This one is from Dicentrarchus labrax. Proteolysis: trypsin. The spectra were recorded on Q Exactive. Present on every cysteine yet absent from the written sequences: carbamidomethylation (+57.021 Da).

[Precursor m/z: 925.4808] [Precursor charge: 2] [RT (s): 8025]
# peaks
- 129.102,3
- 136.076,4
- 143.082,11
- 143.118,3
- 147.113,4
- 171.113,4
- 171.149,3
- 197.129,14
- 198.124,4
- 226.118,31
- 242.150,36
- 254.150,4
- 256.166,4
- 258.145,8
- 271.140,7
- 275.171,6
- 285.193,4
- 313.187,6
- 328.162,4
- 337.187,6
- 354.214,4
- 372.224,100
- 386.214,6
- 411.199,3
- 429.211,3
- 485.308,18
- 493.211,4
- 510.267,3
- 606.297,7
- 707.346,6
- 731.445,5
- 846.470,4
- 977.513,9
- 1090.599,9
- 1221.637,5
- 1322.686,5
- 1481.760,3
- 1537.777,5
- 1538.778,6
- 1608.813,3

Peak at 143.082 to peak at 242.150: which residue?
Here the gap is 99.068, a match for valine (V) with its residue mass of 99.068.

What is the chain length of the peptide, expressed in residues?
The peptide has 18 residues.

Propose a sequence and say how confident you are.
AAVAGGTTMIMDFVIPQK (near certain)

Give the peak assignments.
129.102 -> y1-H2O; 143.082 -> b2; 143.118 -> int AV-CO; 147.113 -> y1; 171.113 -> int AV; 198.124 -> int PQ-CO; 226.118 -> int PQ; 242.150 -> b3; 258.145 -> y2-NH3; 275.171 -> y2; 285.193 -> a4; 313.187 -> b4; 354.214 -> y3-H2O; 372.224 -> y3; 485.308 -> y4; 493.211 -> int MDFV; 510.267 -> b7-H2O; 731.445 -> y6; 846.470 -> y7; 977.513 -> y8; 1090.599 -> y9; 1221.637 -> y10; 1322.686 -> y11; 1537.777 -> y14; 1538.778 -> y14 13C; 1608.813 -> y15

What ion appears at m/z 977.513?
The annotation at m/z 977.513 is y8, which stands for the last 8 residues (MDFVIPQK), charge 1+.

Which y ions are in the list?
y1, y2, y3, y4, y6, y7, y8, y9, y10, y11, y14 and y15.

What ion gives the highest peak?
The identity of the m/z 372.224 peak is y3: the last 3 residues (PQK), charge 1+.